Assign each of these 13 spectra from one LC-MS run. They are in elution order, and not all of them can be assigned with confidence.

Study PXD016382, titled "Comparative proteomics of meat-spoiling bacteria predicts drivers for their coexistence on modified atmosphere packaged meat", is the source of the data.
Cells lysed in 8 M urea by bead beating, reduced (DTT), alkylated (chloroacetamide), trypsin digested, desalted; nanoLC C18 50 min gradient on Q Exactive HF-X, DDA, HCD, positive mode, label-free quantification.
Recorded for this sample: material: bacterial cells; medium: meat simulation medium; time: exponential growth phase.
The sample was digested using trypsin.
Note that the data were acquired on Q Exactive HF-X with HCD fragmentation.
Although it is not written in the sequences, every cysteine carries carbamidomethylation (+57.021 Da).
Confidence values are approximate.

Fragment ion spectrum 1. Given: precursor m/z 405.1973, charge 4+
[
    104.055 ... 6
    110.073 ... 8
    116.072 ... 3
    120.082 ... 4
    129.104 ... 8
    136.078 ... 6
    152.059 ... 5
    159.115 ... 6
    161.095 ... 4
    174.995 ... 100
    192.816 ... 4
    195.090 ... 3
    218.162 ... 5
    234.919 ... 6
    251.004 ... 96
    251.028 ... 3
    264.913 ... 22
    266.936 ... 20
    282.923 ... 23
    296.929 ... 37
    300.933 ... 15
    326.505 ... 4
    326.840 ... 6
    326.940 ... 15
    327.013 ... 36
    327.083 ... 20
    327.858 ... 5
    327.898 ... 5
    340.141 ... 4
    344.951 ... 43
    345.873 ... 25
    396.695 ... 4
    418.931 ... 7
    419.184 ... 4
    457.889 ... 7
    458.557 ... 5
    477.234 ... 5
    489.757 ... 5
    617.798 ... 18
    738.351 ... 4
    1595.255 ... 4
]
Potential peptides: unassigned

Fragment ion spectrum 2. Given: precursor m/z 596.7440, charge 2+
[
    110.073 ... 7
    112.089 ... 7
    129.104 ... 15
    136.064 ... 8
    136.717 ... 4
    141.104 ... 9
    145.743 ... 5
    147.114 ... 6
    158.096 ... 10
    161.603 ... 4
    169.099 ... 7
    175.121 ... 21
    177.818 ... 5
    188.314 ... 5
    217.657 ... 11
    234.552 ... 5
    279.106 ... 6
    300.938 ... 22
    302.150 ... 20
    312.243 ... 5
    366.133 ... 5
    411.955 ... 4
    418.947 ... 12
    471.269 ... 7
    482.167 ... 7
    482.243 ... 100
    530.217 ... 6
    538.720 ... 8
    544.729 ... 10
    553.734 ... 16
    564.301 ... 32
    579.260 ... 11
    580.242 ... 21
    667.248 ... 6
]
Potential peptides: unknown

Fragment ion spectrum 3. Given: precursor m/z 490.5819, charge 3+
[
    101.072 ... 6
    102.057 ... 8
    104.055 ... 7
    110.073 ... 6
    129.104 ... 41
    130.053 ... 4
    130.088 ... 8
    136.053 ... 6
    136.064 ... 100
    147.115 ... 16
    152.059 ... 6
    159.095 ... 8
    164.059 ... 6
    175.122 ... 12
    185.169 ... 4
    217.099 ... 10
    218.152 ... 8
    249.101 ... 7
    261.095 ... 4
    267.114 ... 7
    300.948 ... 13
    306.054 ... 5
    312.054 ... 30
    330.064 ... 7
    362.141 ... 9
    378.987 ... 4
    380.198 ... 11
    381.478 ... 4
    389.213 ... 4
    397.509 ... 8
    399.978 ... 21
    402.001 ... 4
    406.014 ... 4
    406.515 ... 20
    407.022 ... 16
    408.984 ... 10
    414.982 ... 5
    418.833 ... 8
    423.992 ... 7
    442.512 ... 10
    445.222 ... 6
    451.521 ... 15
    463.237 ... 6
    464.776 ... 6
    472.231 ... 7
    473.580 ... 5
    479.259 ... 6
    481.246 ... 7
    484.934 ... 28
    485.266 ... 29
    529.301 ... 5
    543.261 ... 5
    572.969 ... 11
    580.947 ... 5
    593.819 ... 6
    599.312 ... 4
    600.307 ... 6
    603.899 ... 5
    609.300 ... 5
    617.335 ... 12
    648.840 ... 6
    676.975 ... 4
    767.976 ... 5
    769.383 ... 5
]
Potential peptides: none found

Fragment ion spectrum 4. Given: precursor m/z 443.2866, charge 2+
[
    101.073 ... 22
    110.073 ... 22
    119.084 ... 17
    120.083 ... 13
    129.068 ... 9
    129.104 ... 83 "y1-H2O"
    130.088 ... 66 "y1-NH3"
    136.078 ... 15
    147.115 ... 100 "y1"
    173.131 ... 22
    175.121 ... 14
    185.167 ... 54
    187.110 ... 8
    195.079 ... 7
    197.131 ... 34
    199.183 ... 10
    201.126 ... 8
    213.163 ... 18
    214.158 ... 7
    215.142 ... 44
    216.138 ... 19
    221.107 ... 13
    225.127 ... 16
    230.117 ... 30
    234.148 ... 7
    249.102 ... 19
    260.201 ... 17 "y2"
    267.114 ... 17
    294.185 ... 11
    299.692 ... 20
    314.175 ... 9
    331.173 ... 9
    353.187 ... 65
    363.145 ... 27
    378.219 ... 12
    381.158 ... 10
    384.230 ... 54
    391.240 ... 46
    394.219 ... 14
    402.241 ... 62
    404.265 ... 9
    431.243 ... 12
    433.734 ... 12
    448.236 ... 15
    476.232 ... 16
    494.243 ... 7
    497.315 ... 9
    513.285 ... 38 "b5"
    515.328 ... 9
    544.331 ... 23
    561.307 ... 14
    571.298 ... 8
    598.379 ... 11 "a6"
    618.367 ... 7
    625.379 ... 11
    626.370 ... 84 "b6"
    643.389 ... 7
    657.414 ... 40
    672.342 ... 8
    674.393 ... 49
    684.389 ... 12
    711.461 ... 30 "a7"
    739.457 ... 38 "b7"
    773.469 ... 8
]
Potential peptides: {"GIRGEIIK": 0.70}
Probably co-isolated: EHNIPFK (2+), giving b2 267.114, y2 294.185, b3 381.158, y3 391.240, b4 494.243, y5 618.367

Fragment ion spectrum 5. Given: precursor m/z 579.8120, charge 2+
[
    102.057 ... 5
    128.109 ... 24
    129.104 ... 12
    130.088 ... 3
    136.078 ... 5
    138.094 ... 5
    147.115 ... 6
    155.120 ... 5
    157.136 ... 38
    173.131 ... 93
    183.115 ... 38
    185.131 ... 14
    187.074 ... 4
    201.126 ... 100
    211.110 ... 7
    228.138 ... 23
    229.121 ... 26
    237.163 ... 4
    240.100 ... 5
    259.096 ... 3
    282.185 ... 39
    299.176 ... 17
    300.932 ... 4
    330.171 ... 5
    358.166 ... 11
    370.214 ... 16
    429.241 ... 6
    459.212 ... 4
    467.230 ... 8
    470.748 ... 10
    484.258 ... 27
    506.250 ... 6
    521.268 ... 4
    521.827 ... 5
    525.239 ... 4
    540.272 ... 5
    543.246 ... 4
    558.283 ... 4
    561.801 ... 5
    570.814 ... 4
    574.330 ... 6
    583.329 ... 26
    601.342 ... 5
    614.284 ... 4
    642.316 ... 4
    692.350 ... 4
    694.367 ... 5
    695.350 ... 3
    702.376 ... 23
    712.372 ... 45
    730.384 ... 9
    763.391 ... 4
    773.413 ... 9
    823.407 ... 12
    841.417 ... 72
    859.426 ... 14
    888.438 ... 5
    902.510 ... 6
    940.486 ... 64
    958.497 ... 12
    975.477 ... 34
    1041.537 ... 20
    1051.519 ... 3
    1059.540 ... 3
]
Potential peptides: no peptide assigned

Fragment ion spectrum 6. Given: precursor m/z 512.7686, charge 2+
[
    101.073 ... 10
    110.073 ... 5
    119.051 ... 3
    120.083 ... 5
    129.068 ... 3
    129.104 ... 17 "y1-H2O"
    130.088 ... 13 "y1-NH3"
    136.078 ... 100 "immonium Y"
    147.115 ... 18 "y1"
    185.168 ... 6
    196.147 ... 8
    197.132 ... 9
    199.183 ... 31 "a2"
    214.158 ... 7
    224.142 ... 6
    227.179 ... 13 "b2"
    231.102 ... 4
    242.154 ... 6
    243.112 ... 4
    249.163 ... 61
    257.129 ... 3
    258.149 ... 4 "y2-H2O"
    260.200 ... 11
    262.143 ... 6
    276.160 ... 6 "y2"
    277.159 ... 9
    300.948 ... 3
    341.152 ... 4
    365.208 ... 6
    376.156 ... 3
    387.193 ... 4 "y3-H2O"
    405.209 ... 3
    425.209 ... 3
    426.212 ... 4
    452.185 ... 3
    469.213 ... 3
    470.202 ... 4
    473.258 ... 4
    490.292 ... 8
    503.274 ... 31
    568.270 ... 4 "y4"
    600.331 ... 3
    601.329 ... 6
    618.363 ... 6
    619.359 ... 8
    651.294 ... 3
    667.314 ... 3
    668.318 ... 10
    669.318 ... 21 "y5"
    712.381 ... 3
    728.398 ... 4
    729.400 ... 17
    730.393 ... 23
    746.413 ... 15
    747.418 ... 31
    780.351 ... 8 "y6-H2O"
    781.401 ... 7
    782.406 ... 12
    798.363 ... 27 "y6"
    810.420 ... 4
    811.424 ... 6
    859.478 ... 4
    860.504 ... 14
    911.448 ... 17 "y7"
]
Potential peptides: {"ILETYEEK": 0.90}
Modified residues: none; Species: Brochothrix thermosphacta

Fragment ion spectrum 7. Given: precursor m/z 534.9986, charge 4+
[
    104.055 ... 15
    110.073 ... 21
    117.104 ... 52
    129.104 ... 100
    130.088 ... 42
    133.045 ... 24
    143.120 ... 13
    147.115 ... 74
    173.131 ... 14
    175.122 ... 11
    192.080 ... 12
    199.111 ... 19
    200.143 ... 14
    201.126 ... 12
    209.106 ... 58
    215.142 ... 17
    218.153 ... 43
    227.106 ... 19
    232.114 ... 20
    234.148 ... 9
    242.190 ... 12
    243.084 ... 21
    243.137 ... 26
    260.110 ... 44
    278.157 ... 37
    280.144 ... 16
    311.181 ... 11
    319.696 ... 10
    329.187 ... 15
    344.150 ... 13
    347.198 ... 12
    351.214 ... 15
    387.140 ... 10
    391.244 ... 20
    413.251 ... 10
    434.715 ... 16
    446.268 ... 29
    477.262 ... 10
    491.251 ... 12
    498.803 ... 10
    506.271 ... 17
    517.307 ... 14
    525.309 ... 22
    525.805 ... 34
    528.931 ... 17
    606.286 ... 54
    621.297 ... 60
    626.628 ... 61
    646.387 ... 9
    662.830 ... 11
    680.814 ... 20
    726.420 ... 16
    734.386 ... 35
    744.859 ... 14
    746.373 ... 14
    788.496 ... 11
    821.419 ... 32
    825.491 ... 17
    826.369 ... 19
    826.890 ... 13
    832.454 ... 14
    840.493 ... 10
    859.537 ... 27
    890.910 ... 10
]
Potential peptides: none found

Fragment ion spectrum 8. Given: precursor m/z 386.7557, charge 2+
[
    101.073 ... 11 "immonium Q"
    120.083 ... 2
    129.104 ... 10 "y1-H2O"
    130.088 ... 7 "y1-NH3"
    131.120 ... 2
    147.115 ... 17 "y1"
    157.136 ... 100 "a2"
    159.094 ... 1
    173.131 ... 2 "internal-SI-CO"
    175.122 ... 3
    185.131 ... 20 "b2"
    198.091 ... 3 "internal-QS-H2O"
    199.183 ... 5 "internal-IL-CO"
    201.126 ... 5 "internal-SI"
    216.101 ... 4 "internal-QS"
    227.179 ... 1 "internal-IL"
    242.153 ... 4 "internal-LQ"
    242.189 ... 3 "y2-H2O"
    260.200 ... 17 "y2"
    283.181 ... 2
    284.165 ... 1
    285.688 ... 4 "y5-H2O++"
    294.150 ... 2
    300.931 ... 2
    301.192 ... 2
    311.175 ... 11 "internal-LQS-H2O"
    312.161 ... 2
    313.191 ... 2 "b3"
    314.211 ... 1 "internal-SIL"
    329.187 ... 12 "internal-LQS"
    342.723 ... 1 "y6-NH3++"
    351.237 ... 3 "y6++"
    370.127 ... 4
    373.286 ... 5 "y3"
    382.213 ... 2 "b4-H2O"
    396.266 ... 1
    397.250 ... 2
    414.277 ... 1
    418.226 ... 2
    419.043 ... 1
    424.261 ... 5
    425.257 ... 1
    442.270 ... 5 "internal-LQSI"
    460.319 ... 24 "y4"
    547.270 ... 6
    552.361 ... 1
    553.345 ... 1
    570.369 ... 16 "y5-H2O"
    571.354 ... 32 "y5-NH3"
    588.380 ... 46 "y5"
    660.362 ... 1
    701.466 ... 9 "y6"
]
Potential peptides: {"ALQSILK": 0.95}
Modified residues: none

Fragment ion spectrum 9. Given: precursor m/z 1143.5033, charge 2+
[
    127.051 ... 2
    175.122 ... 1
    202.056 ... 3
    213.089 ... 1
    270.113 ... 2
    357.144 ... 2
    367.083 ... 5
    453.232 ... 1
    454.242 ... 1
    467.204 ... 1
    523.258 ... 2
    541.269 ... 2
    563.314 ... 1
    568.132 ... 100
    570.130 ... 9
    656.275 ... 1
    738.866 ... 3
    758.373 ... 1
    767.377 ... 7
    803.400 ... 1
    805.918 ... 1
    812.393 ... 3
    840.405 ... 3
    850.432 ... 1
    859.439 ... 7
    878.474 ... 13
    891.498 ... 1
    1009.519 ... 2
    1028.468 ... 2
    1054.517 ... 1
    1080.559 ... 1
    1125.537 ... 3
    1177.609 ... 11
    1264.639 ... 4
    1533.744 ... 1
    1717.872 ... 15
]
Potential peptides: none found

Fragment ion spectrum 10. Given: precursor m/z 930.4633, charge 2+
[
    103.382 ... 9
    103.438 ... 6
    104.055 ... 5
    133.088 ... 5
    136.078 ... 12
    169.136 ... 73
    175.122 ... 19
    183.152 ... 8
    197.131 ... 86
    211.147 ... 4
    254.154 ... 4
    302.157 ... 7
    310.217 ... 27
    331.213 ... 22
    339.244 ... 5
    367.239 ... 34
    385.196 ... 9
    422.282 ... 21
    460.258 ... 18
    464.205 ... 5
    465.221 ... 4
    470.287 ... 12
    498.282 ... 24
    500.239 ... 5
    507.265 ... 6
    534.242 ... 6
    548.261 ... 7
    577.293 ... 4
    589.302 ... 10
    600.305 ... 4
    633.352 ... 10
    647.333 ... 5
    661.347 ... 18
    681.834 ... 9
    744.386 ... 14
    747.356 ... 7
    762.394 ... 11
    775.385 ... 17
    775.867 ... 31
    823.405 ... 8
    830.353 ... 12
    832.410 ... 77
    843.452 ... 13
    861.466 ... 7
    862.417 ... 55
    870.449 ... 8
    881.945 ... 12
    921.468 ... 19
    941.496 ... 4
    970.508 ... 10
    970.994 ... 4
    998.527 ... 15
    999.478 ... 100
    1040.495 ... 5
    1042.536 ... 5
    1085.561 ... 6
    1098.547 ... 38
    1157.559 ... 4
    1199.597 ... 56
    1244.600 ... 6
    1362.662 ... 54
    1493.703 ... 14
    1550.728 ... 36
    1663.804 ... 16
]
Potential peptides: not identified

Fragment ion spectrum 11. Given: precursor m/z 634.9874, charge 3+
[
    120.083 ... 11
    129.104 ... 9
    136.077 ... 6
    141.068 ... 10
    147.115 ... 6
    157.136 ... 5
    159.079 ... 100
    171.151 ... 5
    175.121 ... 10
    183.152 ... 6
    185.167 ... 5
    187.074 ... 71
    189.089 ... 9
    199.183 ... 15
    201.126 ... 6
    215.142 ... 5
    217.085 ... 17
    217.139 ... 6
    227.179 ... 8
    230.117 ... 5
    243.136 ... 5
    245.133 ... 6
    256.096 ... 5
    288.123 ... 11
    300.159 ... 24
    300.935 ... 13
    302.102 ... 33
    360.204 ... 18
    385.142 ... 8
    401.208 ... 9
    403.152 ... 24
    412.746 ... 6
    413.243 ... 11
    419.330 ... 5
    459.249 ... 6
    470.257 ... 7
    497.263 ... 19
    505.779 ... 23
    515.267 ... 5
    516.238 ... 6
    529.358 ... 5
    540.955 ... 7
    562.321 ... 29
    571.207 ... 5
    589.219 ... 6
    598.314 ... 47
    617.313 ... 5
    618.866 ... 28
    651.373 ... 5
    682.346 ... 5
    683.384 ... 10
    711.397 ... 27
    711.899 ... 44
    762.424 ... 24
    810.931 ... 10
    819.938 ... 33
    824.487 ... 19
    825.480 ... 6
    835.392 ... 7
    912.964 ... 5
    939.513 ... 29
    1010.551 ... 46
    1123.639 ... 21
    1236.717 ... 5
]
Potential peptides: not identified

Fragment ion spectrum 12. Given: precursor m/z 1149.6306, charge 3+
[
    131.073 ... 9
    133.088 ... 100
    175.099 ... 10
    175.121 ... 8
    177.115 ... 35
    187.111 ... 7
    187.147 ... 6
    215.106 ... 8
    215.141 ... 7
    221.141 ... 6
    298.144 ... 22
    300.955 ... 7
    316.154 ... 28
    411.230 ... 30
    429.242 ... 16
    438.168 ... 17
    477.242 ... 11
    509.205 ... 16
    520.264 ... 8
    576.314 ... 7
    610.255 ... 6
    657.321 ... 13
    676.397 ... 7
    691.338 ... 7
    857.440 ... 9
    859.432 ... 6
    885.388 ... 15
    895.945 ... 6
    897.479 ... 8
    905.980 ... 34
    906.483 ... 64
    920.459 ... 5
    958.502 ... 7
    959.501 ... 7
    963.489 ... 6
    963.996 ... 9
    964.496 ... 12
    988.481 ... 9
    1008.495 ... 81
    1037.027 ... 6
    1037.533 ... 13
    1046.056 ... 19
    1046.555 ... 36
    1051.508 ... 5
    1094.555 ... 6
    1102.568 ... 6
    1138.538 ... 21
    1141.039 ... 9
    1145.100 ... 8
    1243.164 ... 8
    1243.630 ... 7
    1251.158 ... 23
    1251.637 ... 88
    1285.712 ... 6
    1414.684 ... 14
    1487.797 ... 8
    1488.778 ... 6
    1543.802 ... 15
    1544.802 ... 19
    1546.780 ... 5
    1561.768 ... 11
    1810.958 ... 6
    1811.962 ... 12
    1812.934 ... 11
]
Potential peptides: not identified

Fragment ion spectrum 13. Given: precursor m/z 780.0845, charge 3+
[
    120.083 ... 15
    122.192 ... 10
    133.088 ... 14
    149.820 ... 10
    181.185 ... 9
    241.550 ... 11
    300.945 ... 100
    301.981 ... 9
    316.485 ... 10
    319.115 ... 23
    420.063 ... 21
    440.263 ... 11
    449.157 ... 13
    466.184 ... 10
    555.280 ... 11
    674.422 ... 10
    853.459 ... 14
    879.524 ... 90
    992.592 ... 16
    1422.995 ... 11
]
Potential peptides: no reliable match